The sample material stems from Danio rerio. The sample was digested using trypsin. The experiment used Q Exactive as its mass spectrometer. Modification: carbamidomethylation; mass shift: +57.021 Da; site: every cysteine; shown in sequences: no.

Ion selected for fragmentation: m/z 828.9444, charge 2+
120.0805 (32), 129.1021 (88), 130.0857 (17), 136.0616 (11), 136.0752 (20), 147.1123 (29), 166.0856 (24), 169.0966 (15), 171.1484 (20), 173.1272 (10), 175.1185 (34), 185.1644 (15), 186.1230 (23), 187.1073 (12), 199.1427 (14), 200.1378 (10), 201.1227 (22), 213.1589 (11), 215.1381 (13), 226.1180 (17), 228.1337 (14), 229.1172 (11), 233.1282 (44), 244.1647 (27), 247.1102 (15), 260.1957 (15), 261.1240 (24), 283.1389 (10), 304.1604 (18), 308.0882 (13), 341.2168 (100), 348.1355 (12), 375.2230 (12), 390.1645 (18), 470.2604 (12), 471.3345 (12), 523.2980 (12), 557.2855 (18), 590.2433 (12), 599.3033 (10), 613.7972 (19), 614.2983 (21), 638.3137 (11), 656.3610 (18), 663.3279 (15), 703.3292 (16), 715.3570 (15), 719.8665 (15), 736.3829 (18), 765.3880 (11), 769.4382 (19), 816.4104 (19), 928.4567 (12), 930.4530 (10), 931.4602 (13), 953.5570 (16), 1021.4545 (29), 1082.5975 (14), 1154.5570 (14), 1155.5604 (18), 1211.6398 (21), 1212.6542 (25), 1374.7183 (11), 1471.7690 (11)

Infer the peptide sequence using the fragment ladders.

Precursor at m/z 828.9444 and 2+, hence neutral mass 1655.874 Da.

The y ions, taken from the C-terminus, build up from water plus a proton (19.018):
y1 147.1123: +128.0945 = K
y2 244.1647: +97.0524 = P
y3 341.2168: +97.0521 = P
y4 470.2604: +129.0436 = E
y5 557.2855: +87.0251 = S
y6 656.3610: +99.0755 = V
y7 769.4382: +113.0772 = L/I
y9 953.5570: +184.1188 = a gap that may be A + L/I (this step gives no order)
y10 1082.5975: +129.0405 = E
y11 1211.6398: +129.0423 = E
y12 1374.7183: +163.0785 = Y
y13 1471.7690: +97.0507 = P
Mass difference, last y ion to MH+: 185.11 = a gap that may be G + K (this step gives no order)

Reading, N- to C-terminus: [185.11]PYEE[184.1188]LVSEPPK (unresolved stretches are given as masses). L = Leu or Ile.

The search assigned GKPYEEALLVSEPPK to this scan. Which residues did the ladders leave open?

The gap of 185.11 is GK, calculated 185.116.
The gap of 184.1188 is AL, calculated 184.121.
The peptide's calculated mass is 1655.877 Da.

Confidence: confident
Peak labels:
129.10	y1-H2O
130.09	y1-NH3
136.08	imm(Y)
147.11	y1
169.10	b2-NH3
186.12	b2
244.16	y2
341.22	y3
390.16	internal PYE
470.26	y4
557.29	y5
590.24	internal PYEEA
656.36	y6
703.33	internal PYEEAL
736.38	y13++
769.44	y7
953.56	y9
1082.60	y10
1211.64	y11
1374.72	y12
1471.77	y13